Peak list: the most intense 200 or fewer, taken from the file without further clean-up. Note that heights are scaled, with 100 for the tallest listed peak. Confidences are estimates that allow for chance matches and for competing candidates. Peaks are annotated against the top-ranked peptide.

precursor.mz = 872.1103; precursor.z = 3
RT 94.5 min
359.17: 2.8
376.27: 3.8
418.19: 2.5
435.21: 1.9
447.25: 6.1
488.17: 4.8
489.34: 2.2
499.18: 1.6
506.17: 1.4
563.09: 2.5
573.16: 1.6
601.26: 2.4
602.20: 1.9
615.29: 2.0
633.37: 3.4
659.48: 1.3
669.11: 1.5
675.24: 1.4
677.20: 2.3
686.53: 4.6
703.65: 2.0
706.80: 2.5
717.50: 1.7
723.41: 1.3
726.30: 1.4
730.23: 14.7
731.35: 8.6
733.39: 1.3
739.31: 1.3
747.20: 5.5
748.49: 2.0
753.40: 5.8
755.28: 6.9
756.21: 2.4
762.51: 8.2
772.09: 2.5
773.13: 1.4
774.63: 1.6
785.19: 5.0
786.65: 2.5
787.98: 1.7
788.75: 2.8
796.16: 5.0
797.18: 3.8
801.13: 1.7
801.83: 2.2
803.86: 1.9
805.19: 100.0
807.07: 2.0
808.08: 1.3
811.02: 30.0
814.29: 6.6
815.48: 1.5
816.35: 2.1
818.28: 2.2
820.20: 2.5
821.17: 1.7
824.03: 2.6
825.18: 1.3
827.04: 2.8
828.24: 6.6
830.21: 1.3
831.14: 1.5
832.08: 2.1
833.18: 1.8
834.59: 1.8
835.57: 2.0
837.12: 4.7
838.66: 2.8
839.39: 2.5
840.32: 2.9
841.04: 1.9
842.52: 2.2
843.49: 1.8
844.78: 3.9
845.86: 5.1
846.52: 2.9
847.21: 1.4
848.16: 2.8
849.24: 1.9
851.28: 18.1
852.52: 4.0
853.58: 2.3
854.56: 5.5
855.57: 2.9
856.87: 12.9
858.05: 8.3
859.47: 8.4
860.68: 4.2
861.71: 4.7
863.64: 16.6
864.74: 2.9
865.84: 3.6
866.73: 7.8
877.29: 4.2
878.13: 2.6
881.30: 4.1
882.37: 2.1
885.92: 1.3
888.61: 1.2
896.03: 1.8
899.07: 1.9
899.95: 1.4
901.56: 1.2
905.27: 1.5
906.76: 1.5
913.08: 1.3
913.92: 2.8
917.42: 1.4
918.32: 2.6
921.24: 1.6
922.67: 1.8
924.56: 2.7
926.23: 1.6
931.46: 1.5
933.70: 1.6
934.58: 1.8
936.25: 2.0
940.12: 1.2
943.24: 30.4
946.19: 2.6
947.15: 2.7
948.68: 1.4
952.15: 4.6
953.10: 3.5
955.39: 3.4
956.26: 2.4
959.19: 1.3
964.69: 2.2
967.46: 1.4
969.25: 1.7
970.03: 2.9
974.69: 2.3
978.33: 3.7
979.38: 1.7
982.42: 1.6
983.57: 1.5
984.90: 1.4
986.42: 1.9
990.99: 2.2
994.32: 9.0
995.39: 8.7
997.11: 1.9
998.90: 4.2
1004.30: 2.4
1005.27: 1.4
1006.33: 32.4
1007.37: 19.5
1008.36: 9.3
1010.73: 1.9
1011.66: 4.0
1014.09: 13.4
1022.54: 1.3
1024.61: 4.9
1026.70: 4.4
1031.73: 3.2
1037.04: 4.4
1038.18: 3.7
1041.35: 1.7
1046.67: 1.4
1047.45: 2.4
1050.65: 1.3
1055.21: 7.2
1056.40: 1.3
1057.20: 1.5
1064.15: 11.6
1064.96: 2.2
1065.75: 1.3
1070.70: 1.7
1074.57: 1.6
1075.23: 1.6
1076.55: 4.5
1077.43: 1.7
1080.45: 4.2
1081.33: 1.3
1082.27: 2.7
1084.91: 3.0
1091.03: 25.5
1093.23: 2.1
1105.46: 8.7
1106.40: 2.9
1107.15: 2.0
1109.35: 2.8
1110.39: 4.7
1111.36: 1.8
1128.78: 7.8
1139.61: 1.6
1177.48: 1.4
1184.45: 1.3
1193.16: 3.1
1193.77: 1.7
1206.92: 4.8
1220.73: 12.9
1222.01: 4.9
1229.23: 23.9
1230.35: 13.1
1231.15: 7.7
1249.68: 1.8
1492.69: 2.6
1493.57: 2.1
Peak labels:
m/z 563.09: y5
m/z 677.20: y6
m/z 881.30: y8
m/z 994.32: y9
m/z 1109.35: y10
m/z 805.19: y14 2+
m/z 943.24: y16 2+
m/z 1064.15: y18 2+
m/z 359.17: b1
m/z 601.26: b3
m/z 730.23: b4
m/z 877.29: b5
m/z 1006.33: b6
m/z 1105.46: b7
m/z 811.02: b11 2+
m/z 1091.03: b17 2+
m/z 1220.73: b19 2+
m/z 731.35: b4 iso1
m/z 878.13: b5 iso1
m/z 882.37: y8 iso1
m/z 1106.40: b7 iso1
Peptide: [TMT6plex]-EELEFEVPFRDLGFNGAPYR, very high
Modified residues: a TMT 6/10/11-plex tag on the N-terminus | Formula: C118[13C]4H177N28[15N]O35 | Calculated monoisotopic mass: 2613.3066 Da | Error: +0.9 ppm | Matched intensity: 34% | Bonds covered: 14 of 19 | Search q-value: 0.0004 | Observed mass: 2613.309 Da | Residues whose order the peaks leave open: P8-R10, G13-F14, G16-A17, P18-Y19

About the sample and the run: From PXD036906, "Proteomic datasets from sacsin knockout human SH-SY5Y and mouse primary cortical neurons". This sample is of Mus musculus origin. Digestion enzyme: trypsin. Fragmented by CID. Fragment masses are of low resolution, good to about 0.5 m/z.